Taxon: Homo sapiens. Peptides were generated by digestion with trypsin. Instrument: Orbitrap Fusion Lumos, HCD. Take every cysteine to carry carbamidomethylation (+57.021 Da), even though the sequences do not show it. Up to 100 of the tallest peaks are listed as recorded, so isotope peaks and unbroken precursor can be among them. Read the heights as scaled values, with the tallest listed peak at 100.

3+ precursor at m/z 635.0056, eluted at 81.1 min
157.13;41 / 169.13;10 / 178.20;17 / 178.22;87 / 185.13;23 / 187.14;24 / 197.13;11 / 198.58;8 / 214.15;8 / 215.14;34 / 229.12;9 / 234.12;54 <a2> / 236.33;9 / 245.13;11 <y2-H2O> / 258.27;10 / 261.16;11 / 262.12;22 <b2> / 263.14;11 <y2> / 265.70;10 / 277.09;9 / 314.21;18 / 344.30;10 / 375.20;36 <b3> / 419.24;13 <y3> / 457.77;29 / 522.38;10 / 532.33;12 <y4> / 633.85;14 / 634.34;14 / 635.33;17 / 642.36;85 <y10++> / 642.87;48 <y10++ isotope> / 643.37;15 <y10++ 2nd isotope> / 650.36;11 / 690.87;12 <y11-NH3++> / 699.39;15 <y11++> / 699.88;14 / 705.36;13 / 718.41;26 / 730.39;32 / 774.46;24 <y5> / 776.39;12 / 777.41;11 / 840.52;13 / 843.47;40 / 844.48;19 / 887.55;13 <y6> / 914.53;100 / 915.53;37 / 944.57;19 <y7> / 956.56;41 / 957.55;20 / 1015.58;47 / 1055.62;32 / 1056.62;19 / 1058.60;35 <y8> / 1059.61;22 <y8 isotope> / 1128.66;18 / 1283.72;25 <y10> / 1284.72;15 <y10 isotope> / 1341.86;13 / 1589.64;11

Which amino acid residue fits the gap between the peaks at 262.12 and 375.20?
A gap of 113.08 fits leucine or isoleucine (L/I), residue mass 113.08.

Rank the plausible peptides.
NFLMNPQNGLK[GG]IRPF, probability 99%